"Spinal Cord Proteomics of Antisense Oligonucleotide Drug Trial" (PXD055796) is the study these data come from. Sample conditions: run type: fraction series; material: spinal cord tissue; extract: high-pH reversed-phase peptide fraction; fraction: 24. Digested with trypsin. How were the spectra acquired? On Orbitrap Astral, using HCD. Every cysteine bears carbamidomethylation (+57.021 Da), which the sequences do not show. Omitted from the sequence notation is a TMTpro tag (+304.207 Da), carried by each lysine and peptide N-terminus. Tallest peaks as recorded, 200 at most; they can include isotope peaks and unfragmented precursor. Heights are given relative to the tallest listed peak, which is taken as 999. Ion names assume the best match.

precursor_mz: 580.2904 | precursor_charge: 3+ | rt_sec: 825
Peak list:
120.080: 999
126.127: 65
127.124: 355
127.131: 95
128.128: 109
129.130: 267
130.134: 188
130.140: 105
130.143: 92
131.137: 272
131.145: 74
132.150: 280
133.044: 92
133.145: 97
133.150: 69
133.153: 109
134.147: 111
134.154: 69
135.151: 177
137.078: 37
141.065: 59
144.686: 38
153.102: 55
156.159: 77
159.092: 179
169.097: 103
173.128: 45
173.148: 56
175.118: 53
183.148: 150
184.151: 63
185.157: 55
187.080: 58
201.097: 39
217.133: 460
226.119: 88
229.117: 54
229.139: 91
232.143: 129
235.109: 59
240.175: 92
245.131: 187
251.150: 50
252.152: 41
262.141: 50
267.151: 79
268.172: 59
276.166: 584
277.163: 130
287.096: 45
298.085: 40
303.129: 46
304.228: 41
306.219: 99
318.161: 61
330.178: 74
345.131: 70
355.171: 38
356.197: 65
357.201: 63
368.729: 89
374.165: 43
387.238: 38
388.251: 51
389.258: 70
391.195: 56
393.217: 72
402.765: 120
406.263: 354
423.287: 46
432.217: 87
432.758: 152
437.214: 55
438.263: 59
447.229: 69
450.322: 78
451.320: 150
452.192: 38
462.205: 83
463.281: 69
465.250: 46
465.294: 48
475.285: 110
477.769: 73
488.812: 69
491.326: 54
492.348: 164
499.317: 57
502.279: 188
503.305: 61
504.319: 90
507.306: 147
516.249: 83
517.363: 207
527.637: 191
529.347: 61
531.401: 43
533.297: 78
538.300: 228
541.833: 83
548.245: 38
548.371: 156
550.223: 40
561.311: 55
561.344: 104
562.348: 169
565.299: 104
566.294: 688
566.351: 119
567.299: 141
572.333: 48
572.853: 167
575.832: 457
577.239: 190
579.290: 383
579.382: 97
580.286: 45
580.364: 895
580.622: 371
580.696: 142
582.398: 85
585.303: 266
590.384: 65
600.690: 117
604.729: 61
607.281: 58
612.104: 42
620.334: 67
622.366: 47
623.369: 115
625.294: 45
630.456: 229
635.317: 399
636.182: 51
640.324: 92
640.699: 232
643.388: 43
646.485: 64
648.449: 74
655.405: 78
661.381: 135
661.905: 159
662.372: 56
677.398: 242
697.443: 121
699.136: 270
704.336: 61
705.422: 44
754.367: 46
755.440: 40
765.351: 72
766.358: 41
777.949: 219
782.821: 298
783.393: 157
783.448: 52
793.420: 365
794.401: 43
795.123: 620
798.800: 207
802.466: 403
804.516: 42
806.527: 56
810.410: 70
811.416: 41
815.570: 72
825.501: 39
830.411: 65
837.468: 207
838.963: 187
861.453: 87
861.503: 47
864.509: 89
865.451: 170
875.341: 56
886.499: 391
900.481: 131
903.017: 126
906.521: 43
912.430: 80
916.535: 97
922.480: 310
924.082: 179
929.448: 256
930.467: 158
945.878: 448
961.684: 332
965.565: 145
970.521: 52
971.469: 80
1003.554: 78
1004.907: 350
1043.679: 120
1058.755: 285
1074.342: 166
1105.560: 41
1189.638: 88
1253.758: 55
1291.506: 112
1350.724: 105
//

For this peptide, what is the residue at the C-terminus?
The residue is arginine (R).

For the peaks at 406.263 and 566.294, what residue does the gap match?
The gap is 160.031, which matches cysteine (C) with carbamidomethylation, residue mass 160.031.

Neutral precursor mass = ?
First m/z − 1.00728, then × 3: 1737.849 Da.

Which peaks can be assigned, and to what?
120.080: imm(F)
126.127: reporter
127.124: reporter
127.131: reporter
128.128: reporter
129.130: reporter
130.134: reporter
130.140: reporter
130.143: reporter
131.137: reporter
131.145: reporter
132.150: reporter
133.044: imm(C(cam))
133.145: reporter
133.150: reporter
133.153: reporter
134.147: reporter
134.154: reporter
135.151: reporter
175.118: y1
276.166: y2
318.161: y5 2+
374.165: y3-NH3
391.195: y3
406.263: b1
538.300: a2
566.294: b2
567.299: b2 iso1
580.286: precursor 3+
635.317: y5
765.351: y6-NH3
766.358: y6-NH3 iso1
810.410: b4
811.416: b4 iso1
912.430: y7-NH3
929.448: y7

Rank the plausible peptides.
TCPFFFPFDTR
Match probability: 95%
Close rivals: none found

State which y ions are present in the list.
y1, y2, y3, y5 and y7.

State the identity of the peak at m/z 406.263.
The signal at m/z 406.263 corresponds to b1, namely the first residue (T), charge 1+.

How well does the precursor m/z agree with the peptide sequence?
We calculate m/z 580.2909, so the error is -0.9 ppm.